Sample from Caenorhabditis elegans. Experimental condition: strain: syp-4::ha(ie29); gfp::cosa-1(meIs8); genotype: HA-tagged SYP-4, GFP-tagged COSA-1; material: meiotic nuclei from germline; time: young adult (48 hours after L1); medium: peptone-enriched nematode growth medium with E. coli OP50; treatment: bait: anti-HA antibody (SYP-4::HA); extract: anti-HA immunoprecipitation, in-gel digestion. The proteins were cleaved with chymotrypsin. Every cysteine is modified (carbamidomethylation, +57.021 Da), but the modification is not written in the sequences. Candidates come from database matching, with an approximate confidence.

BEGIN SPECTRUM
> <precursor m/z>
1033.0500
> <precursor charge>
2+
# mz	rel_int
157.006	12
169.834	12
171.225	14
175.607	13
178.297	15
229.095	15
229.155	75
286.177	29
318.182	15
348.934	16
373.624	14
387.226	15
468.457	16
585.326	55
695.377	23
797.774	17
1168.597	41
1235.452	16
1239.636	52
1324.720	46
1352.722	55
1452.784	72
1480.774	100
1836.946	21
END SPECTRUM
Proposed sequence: LDVAQREGGLEAIQPTTGPL
ID confidence: fairly confident, 90%
Modifications: none | Elemental formula: C89H149N25O31 | Explained intensity: 77% | Source protein: Splicing factor U2AF 65 kDa subunit (uaf-1, P90978) | Position in protein: 18-37 | Organism: Caenorhabditis elegans | Precursor neutral mass: 2064.085 Da
Peak annotations:
1480.774	b14+
229.155	y2+
1452.784	a14+
1352.722	b13+
585.326	y6+
1239.636	b12+
1324.720	a13+
1168.597	b11+
286.177	y3+
695.377	y7-H2O+
1836.946	b18+
387.226	y4+